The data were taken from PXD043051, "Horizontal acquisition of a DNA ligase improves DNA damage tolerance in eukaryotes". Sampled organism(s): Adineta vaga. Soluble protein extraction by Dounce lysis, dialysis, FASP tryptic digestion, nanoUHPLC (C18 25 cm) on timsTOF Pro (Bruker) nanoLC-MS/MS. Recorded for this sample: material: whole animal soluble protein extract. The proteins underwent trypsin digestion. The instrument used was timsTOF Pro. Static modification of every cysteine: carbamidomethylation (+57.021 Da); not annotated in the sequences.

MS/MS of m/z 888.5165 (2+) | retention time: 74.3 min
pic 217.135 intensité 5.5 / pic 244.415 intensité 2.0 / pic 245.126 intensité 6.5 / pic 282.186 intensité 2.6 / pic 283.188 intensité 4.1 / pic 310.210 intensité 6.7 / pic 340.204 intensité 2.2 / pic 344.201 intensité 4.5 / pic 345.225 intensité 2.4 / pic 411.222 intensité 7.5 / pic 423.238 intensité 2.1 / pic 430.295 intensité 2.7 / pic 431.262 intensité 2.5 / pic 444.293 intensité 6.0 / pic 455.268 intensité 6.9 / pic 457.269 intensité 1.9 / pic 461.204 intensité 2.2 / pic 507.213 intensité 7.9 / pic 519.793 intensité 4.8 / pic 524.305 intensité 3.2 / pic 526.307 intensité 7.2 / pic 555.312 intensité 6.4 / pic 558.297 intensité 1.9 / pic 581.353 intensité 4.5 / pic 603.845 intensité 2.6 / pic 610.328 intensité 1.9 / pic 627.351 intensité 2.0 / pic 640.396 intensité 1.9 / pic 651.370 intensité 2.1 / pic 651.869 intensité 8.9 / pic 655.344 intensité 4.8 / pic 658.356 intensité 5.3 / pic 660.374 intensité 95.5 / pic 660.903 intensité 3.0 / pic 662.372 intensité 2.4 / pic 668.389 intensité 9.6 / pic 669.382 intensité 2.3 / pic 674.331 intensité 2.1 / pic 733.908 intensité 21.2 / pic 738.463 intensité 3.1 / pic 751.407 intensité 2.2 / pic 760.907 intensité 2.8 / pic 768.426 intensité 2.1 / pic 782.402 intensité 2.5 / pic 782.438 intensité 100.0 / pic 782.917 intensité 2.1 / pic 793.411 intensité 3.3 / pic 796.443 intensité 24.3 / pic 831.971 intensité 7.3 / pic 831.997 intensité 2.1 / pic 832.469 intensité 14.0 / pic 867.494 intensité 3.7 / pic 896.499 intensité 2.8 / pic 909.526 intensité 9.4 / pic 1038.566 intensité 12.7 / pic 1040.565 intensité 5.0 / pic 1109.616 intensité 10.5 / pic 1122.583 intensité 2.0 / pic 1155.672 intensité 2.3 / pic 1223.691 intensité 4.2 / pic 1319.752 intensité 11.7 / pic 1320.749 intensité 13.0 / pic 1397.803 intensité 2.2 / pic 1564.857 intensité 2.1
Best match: IVPFPLAELQSHVVAR (confident)
Mods: none
Formula: C83H134N22O21
Monoisotopic mass: 1775.0094 Da
Error: +5.1 ppm
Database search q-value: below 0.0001
Observed mass: 1775.018 Da
Identified fragments: 310.210 b3; 345.225 y3; 411.222 internal-PLAE; 423.238 internal-SHVV; 444.293 y4; 455.268 y8^2+; 519.793 y9^2+; 524.305 internal-PLAEL; 526.307 internal-PFPLA; 555.312 y10^2+; 581.353 y5; 651.370 y6-NH3; 651.869 y12-NH3^2+; 655.344 internal-PFPLAE; 658.356 b12-NH3^2+; 660.374 y12^2+; 668.389 y6; 733.908 y13^2+; 738.463 b7; 782.438 y14^2+; 796.443 y7; 831.971 y15^2+; 832.469 y15^2+ M+1; 867.494 b8; 909.526 y8; 1038.566 y9; 1109.616 y10; 1319.752 y12; 1320.749 y12 M+1